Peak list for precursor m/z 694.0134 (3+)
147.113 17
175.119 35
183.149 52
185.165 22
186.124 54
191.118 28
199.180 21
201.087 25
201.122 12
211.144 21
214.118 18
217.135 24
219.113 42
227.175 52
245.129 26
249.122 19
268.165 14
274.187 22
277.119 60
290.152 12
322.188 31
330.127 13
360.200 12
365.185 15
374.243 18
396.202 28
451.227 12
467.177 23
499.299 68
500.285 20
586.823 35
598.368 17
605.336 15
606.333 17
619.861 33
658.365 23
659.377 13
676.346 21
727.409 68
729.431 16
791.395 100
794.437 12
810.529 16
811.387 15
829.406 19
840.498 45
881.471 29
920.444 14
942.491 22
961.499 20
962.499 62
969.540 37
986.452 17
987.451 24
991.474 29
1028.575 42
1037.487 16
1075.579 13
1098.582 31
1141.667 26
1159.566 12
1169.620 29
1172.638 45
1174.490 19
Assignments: {"147.113": "y1 +K", "365.185": "y3 +MS", "791.395": "y7", "396.202": "y7^2", "920.444": "y8 +E", "991.474": "y9 +A", "829.406": "b7", "942.491": "b8 +L", "811.387": "b7-H2O"}
Likeliest peptide: NNEKIETLFAEPTEVMSK
Estimated confidence: probable, 90%
PTMs: none
Formula: C90H146N22O32S
Bonds covered: 7 of 17
Protein match: Membrane fusion protein, multidrug efflux system (SAMN05192540_0977, A0A1H4KM39)
Measured neutral mass: 2079.018 Da

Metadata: Material from Maribacter sp. MAR_2009_72 was analysed. Conditions of this sample: strain: MAR_2009_72 (DSM 29384); material: cells; medium: HaHa_100V with 0.3 g/L casamino acids; treatment: galactose; dose: 2 g/L; time: harvest at OD600 0.25. Proteins were subjected to digestion with trypsin. The instrument in this experiment was Q Exactive HF; ions were fragmented by HCD.